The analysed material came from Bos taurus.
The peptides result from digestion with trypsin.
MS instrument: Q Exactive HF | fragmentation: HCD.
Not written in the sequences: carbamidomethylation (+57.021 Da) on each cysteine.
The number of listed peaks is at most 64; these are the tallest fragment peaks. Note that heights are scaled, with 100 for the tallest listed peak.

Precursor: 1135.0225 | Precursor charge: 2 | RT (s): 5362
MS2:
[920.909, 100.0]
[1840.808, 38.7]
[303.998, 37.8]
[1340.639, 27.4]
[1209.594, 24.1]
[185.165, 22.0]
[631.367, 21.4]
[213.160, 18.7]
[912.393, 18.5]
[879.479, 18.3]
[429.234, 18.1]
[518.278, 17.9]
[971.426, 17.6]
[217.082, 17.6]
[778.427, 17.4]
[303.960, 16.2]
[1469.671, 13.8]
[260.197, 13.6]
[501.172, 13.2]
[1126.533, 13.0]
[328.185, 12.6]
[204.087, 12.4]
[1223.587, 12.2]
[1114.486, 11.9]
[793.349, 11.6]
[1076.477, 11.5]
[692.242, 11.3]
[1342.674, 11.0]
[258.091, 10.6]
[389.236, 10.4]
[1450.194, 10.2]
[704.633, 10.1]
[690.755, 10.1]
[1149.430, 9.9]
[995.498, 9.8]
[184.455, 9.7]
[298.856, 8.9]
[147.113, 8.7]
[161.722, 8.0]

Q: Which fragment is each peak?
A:
147.113	y1
185.165	a2
213.160	b2
217.082	int. DT
258.091	int. PC
260.197	y2
328.185	b3
389.236	y3
429.234	b4
501.172	int. PCNE
518.278	y4
631.367	y5
778.427	y6
879.479	y7
912.393	b8-NH3
920.909	y15++
971.426	y16++
1209.594	y10
1340.639	y11
1469.671	y12
1840.808	y15

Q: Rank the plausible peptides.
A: IVDTPCNEMNTDTFLEEIK
Match probability: 0.99

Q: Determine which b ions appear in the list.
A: b2, b3 and b4.